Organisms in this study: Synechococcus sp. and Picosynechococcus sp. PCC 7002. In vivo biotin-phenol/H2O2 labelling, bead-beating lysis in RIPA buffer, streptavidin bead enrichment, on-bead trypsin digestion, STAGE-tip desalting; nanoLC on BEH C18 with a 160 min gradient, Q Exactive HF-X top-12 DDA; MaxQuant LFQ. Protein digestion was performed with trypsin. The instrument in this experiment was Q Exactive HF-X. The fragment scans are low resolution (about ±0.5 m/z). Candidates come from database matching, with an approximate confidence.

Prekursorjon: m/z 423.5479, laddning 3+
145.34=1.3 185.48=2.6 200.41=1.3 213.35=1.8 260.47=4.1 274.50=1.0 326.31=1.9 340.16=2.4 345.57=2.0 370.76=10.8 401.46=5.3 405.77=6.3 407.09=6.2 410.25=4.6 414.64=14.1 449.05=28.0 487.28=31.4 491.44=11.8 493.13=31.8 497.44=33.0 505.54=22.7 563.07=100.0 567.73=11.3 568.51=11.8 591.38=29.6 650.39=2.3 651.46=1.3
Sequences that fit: {"SGDISMKEFVR": "highly likely"}
Theoretical neutral mass: 1267.6231 Da
Error: -0.9 ppm
Intensity explained: 48%
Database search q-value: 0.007
Source protein: Phycobiliprotein ApcE (apcE, O68973)
Observed mass: 1267.622 Da
Order not shown by the fragments: S1-G2, S5-M6, K7-R11
Explained peaks:
340.16 → y5^2
449.05 → y7^2
505.54 → y8^2
563.07 → y9^2
591.38 → y10^2 or b6